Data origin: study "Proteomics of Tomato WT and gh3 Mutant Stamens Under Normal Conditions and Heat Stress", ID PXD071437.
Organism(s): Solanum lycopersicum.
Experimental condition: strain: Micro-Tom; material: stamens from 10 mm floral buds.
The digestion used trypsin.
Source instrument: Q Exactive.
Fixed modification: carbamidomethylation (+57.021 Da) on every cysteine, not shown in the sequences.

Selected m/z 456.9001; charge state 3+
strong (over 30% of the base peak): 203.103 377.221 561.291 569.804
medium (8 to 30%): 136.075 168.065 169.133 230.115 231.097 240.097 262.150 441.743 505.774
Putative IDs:
#1 TEQQEPVERPR (fairly confident)
Modifications: none | Chemical formula: C56H93N19O21 | Calculated monoisotopic mass: 1367.6793 Da | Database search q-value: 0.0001 | Source protein: Uncharacterized protein (LOC101259186, A0A3Q7ITY2) | Position in protein: 49-59 | Observed mass: 1367.678 Da
Peak assignments: y6 2+ (377.22); y7 2+ (441.74); y8 2+ (505.77); y9 2+ (569.80); b2 (231.10); y9-NH3 2+ (561.29); a2 (203.10)